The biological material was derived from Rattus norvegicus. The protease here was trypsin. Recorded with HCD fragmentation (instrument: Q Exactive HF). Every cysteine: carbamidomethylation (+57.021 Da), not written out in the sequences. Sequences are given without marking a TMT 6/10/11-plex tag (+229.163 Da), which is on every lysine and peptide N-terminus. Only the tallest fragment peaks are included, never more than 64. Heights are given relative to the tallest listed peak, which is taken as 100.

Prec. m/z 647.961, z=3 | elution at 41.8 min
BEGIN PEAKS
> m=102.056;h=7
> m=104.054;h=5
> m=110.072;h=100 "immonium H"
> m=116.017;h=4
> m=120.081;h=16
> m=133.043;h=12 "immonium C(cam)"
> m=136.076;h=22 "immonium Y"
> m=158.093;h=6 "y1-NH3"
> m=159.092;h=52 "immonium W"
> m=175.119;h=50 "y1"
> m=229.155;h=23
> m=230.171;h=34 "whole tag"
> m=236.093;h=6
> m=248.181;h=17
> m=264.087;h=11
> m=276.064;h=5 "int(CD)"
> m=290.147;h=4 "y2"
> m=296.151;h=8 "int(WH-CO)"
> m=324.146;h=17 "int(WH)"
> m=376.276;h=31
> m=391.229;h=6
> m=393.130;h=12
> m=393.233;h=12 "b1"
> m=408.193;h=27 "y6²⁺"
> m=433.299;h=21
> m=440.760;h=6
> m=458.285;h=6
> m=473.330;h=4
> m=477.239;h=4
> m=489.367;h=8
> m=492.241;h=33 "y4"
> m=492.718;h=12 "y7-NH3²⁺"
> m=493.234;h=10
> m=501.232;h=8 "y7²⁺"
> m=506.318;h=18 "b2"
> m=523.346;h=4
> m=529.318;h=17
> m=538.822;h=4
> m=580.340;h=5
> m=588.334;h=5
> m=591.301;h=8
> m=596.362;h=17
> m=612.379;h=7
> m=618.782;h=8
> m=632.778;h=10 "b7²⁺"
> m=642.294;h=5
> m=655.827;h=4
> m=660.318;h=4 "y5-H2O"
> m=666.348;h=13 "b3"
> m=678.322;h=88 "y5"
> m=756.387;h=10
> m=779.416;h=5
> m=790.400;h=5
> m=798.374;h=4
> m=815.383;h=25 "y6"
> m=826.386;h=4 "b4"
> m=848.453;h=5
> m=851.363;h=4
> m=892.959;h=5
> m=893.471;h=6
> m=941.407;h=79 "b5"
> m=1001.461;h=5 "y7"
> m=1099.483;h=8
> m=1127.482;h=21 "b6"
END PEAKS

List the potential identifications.
YLCCDWHWTTDR (0.99)

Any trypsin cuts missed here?
No.

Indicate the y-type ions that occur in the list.
y1, y2, y4, y5, y6 and y7.

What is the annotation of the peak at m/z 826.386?
Identity of m/z 826.386: b4 - the first 4 residues (YLCC), charge 1+.